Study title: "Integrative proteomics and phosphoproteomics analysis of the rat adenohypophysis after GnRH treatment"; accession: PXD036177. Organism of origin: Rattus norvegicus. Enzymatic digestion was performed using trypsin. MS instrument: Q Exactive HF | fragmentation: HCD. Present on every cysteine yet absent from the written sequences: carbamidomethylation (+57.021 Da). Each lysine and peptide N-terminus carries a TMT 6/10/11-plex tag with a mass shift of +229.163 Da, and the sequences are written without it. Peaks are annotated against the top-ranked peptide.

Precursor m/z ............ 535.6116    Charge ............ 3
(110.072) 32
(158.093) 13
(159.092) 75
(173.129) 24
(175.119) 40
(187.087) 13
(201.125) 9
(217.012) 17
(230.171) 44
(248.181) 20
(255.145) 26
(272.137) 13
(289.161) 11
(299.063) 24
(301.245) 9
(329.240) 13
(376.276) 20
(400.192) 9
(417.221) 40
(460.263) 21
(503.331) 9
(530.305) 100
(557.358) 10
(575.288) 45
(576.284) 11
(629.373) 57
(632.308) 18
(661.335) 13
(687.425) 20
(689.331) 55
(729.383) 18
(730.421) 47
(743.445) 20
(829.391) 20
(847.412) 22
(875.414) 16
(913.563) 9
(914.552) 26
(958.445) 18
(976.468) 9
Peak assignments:
158.093	y1-NH3
159.092	imm W
173.129	internal-TV-CO
175.119	y1
201.125	internal-TV
230.171	cleaved tag
272.137	y2-NH3
289.161	y2
400.192	y3-NH3
417.221	y3
460.263	b2
530.305	y4
575.288	b3
629.373	y5
632.308	b4
661.335	a5
689.331	b5
730.421	y6
847.412	a6
875.414	b6
958.445	b7-H2O
976.468	b7
Peptide candidates:
#1 TEN(deam)GGWTVIQNR (high)
Molecular formula: C66[13C]4H110N19[15N]O23 | Monoisotopic mass: 1603.8157 Da | From protein: Fibrinogen beta chain (Fgb, P14480) | Organism: Rattus norvegicus | Order taken from the database: T1-E2